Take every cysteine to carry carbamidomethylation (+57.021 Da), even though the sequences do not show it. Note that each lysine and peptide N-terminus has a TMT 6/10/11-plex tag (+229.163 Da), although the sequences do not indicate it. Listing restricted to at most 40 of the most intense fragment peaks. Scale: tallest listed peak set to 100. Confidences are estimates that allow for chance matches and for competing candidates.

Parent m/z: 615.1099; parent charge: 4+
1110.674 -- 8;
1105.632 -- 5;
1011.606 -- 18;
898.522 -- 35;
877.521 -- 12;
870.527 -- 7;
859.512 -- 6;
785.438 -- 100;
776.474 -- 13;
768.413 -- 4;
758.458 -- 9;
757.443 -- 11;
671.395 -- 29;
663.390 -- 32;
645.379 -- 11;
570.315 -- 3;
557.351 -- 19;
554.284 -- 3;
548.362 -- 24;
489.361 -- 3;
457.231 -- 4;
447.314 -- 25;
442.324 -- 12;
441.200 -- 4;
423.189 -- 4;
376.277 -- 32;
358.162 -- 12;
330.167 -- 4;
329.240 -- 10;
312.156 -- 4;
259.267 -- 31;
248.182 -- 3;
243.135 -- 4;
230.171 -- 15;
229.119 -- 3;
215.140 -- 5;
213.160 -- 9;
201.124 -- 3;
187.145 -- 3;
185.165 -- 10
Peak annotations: 376.277 [y1 +K], 447.314 [y2 +A], 548.362 [y3 +T], 663.390 [y4 +D], 776.474 [y5 +L], 877.521 [y6 +T], 1105.632 [y8 +DL], 329.240 [b1 +V], 442.324 [b2 +I], 557.351 [b3 +D], 671.395 [b4 +N], 785.438 [b5 +N], 898.522 [b6 +I], 1011.606 [b7 +I], 1110.674 [b8 +V], 645.379 [y4-18], 758.458 [y5-18], 859.512 [y6-18], 768.413 [b5-17], 757.443 [a5], 870.527 [a6], 185.165 [int. IV-28], 187.145 [int. LT-28], 201.124 [int. ID-28], 213.160 [int. IV], 215.140 [int. LT], 229.119 [int. ID], 243.135 [int. LE], 312.156 [int. DLT-18], 330.167 [int. DLT], 358.162 [int. LED], 457.231 [int. VLED], 230.171 [cleaved tag]
Best hit: VIDNNIIVLEDLTLDTAK, 0.99
Molecular formula: C104[13C]8H191N23[15N]2O35; Error: -1.6 ppm; Share of listed intensity explained: 91%; Backbone bonds with an ion: 15 of 17; Protein's organism: Bacillus subtilis; Order taken from the database: L9-E10, D11-L12

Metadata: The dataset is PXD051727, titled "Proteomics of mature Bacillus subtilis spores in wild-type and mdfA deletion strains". Taxon: Bacillus subtilis PY79. Sample conditions: strain: PY79; material: mature spores; extract: high pH reversed-phase peptide fraction; fraction: 4. Digestion: trypsin. MS used: Orbitrap Fusion.